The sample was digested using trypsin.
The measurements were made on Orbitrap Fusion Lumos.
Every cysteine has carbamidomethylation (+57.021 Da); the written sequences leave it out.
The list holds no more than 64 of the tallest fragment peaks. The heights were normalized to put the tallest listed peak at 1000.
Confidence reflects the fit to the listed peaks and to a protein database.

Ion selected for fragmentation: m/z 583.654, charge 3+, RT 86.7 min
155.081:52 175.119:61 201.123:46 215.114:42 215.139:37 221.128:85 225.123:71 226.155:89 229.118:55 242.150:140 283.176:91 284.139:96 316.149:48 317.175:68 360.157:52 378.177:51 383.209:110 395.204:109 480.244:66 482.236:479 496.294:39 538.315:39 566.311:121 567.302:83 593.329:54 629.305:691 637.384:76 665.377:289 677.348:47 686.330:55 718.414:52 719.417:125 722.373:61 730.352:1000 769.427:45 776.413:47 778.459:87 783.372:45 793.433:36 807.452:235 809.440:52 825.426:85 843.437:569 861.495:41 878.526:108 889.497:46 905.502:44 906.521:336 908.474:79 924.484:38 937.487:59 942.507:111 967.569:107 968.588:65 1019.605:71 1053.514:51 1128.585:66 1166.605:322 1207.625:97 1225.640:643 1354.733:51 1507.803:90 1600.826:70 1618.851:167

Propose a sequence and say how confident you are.
IQGPKPWVLTFSYGR (99%)

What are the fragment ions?
155.081 is GP internal; 175.119 is y1; 215.114 is y2-NH3; 215.139 is LT internal; 225.123 is b2-NH3; 226.155 is PK internal; 242.150 is b2; 283.176 is GPK internal; 284.139 is PW internal; 378.177 is y3-NH3; 383.209 is PWV internal; 395.204 is y3; 482.236 is y4; 496.294 is PWVL internal; 629.305 is y5; 730.352 is y6; 807.452 is b7; 825.426 is y7-H2O; 843.437 is y7; 878.526 is a8; 889.497 is b8-NH3; 906.521 is b8; 942.507 is y8; 1019.605 is b9; 1128.585 is y9; 1207.625 is y10-H2O; 1225.640 is y10; 1507.803 is y13; 1618.851 is y14-NH3

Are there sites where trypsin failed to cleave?
No site was missed.

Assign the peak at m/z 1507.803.
mz=1507.803; ion=y13; description=the last 13 residues (GPKPWVLTFSYGR), charge 1+

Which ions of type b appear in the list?
b2, b7, b8 and b9.